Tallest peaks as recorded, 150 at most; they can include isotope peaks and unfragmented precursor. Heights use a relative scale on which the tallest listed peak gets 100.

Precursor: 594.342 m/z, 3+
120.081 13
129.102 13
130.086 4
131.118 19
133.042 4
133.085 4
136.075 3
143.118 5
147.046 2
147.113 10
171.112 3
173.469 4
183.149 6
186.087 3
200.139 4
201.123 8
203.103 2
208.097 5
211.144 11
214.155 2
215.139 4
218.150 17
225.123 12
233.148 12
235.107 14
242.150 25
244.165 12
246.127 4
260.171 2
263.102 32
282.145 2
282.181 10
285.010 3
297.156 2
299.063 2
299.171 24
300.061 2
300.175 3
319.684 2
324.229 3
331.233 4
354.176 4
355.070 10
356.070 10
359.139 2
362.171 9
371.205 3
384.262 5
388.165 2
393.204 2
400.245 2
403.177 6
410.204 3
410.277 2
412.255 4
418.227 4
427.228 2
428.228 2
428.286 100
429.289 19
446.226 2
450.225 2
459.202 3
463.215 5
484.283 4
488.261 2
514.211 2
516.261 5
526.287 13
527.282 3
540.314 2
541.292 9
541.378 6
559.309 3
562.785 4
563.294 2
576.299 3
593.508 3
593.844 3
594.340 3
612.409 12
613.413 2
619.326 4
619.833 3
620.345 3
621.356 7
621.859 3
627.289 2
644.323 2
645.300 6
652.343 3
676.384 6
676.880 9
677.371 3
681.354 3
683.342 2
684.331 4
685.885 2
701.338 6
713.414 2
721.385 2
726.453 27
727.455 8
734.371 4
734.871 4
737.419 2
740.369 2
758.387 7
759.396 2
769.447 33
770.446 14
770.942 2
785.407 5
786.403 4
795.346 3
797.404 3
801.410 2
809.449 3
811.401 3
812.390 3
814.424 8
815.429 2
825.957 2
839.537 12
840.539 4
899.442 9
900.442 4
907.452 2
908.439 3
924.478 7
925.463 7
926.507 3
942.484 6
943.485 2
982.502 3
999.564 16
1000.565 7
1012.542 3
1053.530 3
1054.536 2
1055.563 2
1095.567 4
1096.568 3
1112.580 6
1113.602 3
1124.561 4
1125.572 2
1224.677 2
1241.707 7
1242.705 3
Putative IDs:
* LQGIQK(gg)C(cam)INAIPLAK (prob. 0.99)
Modified residues: a diglycine remnant of ubiquitin on K6 and carbamidomethylation on C7 | Formula: C78H137N23O22S | Backbone bonds with an ion: 13 of 14 | From protein: Apolipoprotein L 7a (Apol7a, B2RT54) | Residues: 302-316 | Residues the ladder does not order: L1-Q2
Fragment ions: 428.286 -> y4 | 726.453 -> y7 | 242.150 -> b2 | 299.171 -> b3 | 429.289 -> y4 13C | 218.150 -> y2 | 999.564 -> y9 | 129.102 -> y1-H2O | 225.123 -> b2-NH3 | 612.409 -> y6 | 839.537 -> y8 | 211.144 -> internal-IP | 147.113 -> y1 | 282.181 -> internal-AIP | 676.880 -> y11-NH3++ | 727.455 -> y7 13C | 201.123 -> y2-NH3 | 925.463 -> b7-NH3 | 621.356 -> y10++ | 924.478 -> b7-H2O | 1241.707 -> y10 | 1000.565 -> y9 13C | 183.149 -> internal-IP-CO | 942.484 -> b7 | 541.378 -> y5 | 403.177 -> internal-K(gg)C(cam) | 143.118 -> internal-GI-CO | 516.261 -> internal-K(gg)C(cam)I | 384.262 -> a4 | 412.255 -> b4 | 200.139 -> y2-H2O | 133.042 -> Imm-C(cam) | 840.539 -> y8 13C | 331.233 -> y3 | 130.086 -> y1-NH3 | 171.112 -> internal-GI | 186.087 -> internal-QG | 459.202 -> internal-C(cam)INA | 576.299 -> b9-H2O++ | 677.371 -> b11++ | 1242.705 -> y10 13C | 324.229 -> internal-IPL | 371.205 -> internal-QK(gg) | 621.859 -> y10++ 13C | 809.449 -> b14-NH3++ | 594.340 -> precursor+++ | 300.175 -> b3 13C | 427.228 -> internal-QGIQ | 388.165 -> internal-C(cam)IN | 410.277 -> y4-H2O | 1224.677 -> y10-NH3 | 613.413 -> y6 13C | 214.155 -> a2 | 282.145 -> b3-NH3 | 540.314 -> b5 | 1055.563 -> b8 | 943.485 -> b7 13C | 644.323 -> internal-IQK(gg)C(cam) | 825.957 -> y14-NH3++

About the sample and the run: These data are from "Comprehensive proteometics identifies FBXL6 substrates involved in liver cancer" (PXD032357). Organism(s): Mus musculus. Conditions of this sample: material: liver tissue; health: tumour-adjacent tissue. Cleaved with trypsin. For these measurements the instrument was Orbitrap Fusion and fragmentation was done by HCD.